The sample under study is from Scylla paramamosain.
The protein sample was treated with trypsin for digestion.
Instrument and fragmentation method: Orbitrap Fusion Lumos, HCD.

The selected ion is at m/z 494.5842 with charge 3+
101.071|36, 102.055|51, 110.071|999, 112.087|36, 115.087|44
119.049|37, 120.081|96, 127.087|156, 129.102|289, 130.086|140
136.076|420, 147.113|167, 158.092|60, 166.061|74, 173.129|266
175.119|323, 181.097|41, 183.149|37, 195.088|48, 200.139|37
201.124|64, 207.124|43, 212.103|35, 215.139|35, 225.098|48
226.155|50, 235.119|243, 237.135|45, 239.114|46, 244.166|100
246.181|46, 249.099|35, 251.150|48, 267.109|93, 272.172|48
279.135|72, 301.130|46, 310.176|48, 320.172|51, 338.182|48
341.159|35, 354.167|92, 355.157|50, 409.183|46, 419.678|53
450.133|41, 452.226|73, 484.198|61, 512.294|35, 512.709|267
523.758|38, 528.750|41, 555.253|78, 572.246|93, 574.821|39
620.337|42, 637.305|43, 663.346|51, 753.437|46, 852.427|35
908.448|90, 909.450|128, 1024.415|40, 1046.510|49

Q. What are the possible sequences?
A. HEAAYHEEGIVVK, probability 99%

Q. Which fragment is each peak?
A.
102.055	immonium E
110.071	immonium H
129.102	y1-H2O
130.086	y1-NH3
136.076	immonium Y
147.113	y1
173.129	y3++
239.114	a2
246.181	y2
249.099	b2-H2O
267.109	b2
301.130	internal-YH
355.157	b6++
409.183	b4
419.678	b7++
484.198	b8++
512.709	b9++
572.246	b5
1024.415	b9